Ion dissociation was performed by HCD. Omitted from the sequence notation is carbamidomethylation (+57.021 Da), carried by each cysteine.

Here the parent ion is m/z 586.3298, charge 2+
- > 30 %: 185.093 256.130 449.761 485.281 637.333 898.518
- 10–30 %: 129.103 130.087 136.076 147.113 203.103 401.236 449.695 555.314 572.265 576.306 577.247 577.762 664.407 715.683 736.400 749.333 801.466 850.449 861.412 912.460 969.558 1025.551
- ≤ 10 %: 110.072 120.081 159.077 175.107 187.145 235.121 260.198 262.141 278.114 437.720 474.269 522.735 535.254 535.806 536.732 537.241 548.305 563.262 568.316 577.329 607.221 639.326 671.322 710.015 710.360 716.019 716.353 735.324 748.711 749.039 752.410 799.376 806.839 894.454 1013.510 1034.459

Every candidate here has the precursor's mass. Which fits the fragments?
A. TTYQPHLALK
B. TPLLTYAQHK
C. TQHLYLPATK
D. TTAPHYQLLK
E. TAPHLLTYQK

D
How many b and y ions match? 8 for A, 3 for B, 3 for C, 15 for D and 3 for E.

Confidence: 99%
Marked peaks: imm(H) at 110.072; y1-H2O+ at 129.103; y1-NH3+ at 130.087; imm(Y) at 136.076; y1+ at 147.113; a2+ at 175.107; b2-H2O+ at 185.093; b2+ at 203.103; internal PH at 235.121; b3-H2O+ at 256.130; y2+ at 260.198; y6++ at 401.236; y7++ at 449.761; y8++ at 485.281; y9++ at 535.806; p-H2O++ at 577.329; internal PHYQL at 639.326; y5+ at 664.407; b6+ at 671.322; internal PHYQLL at 752.410; b7+ at 799.376; y6+ at 801.466; b8-H2O+ at 894.454; y7+ at 898.518; b8+ at 912.460; y8+ at 969.558; b9+ at 1025.551